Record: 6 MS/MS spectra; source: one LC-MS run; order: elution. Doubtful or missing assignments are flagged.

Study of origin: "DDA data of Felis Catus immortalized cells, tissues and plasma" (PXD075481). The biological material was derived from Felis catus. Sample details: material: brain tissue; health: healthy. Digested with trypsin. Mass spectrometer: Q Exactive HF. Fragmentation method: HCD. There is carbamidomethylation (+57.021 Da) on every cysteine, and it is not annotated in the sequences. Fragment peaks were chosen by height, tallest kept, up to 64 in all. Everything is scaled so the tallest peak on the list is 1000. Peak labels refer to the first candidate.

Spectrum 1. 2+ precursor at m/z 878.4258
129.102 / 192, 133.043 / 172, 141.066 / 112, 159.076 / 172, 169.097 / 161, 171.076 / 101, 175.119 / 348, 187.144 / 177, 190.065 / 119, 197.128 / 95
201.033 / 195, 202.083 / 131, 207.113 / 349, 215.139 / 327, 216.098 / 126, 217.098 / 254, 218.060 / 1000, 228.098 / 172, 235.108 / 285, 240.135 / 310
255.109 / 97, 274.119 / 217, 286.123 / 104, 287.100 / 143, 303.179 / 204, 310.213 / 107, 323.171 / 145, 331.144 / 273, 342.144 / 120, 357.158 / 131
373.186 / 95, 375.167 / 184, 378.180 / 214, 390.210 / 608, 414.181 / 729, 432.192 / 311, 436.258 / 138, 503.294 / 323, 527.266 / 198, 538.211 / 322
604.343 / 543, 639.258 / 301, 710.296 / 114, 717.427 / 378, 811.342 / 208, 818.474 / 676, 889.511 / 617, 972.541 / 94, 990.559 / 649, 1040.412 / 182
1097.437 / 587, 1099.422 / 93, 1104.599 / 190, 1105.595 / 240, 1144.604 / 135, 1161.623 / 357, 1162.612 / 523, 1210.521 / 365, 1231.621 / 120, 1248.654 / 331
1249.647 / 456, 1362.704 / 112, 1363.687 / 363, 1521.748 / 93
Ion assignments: 175.119 (y1 +R), 303.179 (y3 +GA), 390.210 (y4 +S), 503.294 (y5 +I), 604.343 (y6 +T), 717.427 (y7 +L), 818.474 (y8 +T), 889.511 (y9 +A), 990.559 (y10 +T), 1104.599 (y11 +N), 1161.623 (y12 +G), 1248.654 (y13 +S), 1363.687 (y14 +N[Deamidated]), 1521.748 (y16 +GT), 235.108 (b2 +FS), 373.186 (y4-NH3), 436.258 (y9-H2O++), 972.541 (y10-H2O), 1144.604 (y12-NH3), 1231.621 (y13-NH3), 217.098 (b2-H2O), 274.119 (b3-H2O), 375.167 (b4-H2O), 207.113 (a2), 141.066 (internal-GT-H2O), 159.076 (internal-GT), 187.144 (internal-TL-CO), 197.128 (internal-TL-H2O), 215.139 (internal-TL), 216.098 (internal-NT), 1105.595 (y11 isotope), 1249.647 (y13 isotope)
Ranked matches:
1) FSGTN[Deamidated]SGNTATLTISGAR - low, 55%
2) FSGTNSGN[Deamidated]TATLTISGAR - low, 40%

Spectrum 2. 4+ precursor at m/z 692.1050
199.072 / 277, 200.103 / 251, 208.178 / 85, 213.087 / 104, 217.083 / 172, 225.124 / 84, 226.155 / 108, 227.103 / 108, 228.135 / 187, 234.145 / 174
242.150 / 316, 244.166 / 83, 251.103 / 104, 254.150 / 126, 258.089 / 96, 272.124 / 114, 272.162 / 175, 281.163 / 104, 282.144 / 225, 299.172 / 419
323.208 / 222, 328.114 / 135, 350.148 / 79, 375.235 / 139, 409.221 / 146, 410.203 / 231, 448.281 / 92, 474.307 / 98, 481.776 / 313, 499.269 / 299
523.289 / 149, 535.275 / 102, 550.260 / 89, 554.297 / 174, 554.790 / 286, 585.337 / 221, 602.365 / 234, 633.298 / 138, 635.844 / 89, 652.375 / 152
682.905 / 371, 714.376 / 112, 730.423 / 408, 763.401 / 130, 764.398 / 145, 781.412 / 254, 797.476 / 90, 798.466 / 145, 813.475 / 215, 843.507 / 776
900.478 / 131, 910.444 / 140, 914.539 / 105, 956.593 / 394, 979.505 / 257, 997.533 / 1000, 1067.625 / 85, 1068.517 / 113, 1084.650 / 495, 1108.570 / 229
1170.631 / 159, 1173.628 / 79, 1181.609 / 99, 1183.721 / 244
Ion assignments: 234.145 (y2 +SK), 448.281 (y4 +TL), 585.337 (y5 +H), 714.376 (y6 +E), 900.478 (y8 +SV), 997.533 (y9 +P), 499.269 (y9++), 217.083 (b2 +ES), 781.412 (b7), 1108.570 (y10-NH3), 554.297 (y10-H2O++), 554.790 (y10-NH3++), 199.072 (b2-H2O), 328.114 (b3-H2O), 763.401 (b7-H2O), 254.150 (internal-TGI-H2O), 272.162 (internal-TGI), 323.208 (internal-PPK), 550.260 (internal-PSVEH), 764.398 (b7-H2O isotope)
Ranked matches:
1) ESEPPKLTDEETGIIQPSVEHTLSK as its M+1 isotope - high, 85%
Order not shown by the fragments: E1-S2, E3-L7, T8-Q16, S18-V19, T22-L23, S24-K25

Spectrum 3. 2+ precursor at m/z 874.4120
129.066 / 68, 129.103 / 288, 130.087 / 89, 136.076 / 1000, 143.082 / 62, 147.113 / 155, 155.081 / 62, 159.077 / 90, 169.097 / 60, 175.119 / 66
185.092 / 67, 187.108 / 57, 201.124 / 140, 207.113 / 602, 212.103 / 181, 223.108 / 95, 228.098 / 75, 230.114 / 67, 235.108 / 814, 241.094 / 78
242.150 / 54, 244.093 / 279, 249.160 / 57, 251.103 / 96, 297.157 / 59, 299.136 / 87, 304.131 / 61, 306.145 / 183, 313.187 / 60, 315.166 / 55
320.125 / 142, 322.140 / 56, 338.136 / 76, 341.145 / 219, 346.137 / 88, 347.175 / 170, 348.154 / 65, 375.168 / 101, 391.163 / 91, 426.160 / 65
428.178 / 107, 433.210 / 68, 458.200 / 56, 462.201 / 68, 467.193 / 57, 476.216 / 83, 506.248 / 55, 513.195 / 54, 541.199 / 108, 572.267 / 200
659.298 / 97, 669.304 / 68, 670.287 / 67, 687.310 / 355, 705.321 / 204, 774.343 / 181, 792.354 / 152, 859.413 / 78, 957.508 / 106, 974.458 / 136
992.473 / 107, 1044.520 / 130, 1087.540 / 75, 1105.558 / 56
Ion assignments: 147.113 (y1 +K), 705.321 (y5), 792.354 (y6 +S), 992.473 (y8 +SL), 1105.558 (y9 +L), 235.108 (b2 +YA), 306.145 (b3 +A), 129.103 (y1-H2O), 130.087 (y1-NH3), 347.175 (y2-H2O), 348.154 (y2-NH3), 476.216 (y3-H2O), 687.310 (y5-H2O), 774.343 (y6-H2O), 974.458 (y8-H2O), 1087.540 (y9-H2O), 375.168 (b4-H2O), 462.201 (b5-H2O), 207.113 (a2), 143.082 (internal-AA), 159.077 (internal-AS), 185.092 (internal-SP), 201.124 (internal-LS), 212.103 (internal-PN), 223.108 (internal-SY-CO), 230.114 (internal-AAS), 244.093 (internal-NE), 251.103 (internal-SY), 299.136 (internal-SPN), 320.125 (internal-SSY-H2O), 338.136 (internal-SSY), 341.145 (internal-PNE), 428.178 (internal-SPNE), 136.076 (imm. Y)
Ranked matches:
1) YAASSYLSLSPNEW[Dioxidation]K - high, 90%
Precursor error: -0.4 ppm; Order not shown by the fragments: Y1-A2, S4-Y6, S8-L9, P11-W14

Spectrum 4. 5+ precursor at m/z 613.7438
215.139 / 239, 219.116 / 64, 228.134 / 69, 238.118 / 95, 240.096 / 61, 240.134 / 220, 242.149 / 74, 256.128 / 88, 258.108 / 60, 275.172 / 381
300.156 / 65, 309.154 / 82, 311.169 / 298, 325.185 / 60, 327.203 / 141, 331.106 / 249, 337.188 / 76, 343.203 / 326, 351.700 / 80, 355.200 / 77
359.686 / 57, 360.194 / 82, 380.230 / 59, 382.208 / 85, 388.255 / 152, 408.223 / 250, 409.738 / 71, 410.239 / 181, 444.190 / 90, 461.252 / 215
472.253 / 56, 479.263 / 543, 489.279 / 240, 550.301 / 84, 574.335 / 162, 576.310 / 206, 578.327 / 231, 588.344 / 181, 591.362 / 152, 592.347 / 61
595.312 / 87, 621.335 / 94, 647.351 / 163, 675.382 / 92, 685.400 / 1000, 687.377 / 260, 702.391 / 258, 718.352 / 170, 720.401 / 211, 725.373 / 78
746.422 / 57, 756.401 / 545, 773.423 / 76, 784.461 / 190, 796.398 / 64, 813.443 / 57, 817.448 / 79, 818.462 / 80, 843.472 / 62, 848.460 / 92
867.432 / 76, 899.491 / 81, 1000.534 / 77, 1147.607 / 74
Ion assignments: 489.279 (y4), 588.344 (y5 +V), 685.400 (y6 +P), 343.203 (y6++), 784.461 (y7 +V), 899.491 (y8 +D), 1000.534 (y9 +T), 1147.607 (y10 +F), 240.134 (b3 +AAP), 311.169 (b4 +A), 408.223 (b5 +P), 479.263 (b6 +A), 550.301 (b7 +A), 621.335 (b8 +A), 720.401 (b9 +V), 817.448 (b10 +P), 472.253 (y4-NH3), 461.252 (b6-H2O), 702.391 (b9-H2O), 380.230 (a5), 228.134 (internal-NI), 238.118 (internal-PTG-H2O), 242.149 (internal-AAV), 256.128 (internal-PTG), 309.154 (internal-PGPG), 325.185 (internal-PGVA), 337.188 (internal-APAP), 410.239 (internal-PAAAV)
Ranked matches:
1) AAPAPAAAVPAPGPGVAPVPTGVFTDVPVSNIR as its M+1 isotope - high, 90%
Order not shown by the fragments: A1-P3, A11-V23, S30-R33

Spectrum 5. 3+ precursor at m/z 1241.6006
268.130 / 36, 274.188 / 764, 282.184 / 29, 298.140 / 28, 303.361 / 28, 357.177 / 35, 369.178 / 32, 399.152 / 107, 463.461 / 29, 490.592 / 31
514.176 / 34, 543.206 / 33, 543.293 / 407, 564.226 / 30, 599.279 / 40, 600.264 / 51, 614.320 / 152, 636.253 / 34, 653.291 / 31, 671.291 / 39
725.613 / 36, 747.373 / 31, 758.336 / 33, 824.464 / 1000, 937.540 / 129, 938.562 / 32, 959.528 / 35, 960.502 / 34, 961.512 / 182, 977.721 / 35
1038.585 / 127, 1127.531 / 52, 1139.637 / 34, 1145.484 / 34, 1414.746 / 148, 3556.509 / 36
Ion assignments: 274.188 (y2 +VR), 543.293 (y5 +PGD), 614.320 (y6 +A), 824.464 (y8 +PL), 937.540 (y9 +L), 1038.585 (y10 +T), 1139.637 (y11 +T), 1414.746 (y14 +SST), 600.264 (b6), 671.291 (b7 +A), 758.336 (b8 +S), 653.291 (b7-H2O), 357.177 (internal-NEL), 369.178 (internal-PGDV), 399.152 (internal-DPEG)
Ranked matches:
1) N[Deamidated]GNELAASQTTVDPEGDSASYSISSTTTLPLAPGDVR - moderate, 70%
2) NGN[Deamidated]ELAASQTTVDPEGDSASYSISSTTTLPLAPGDVR - very low, 10%

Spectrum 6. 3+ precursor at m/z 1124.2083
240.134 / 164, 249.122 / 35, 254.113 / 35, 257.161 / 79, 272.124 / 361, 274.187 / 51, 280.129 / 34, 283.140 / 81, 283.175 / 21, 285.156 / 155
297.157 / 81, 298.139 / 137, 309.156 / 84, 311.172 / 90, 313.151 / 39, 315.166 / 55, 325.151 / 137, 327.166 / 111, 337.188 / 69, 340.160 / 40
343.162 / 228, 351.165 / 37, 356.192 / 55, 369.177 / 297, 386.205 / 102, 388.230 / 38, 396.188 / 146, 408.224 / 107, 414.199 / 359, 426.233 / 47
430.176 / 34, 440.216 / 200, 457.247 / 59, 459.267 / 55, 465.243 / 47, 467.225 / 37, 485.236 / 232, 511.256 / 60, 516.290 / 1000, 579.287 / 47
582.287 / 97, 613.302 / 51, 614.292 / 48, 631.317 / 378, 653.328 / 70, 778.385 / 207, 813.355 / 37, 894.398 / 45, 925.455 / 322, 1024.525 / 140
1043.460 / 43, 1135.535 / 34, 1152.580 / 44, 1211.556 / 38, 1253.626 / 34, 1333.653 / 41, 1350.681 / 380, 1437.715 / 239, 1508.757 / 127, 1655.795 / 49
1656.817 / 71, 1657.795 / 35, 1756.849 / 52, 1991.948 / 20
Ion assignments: nothing assigned
Ranked matches: unknown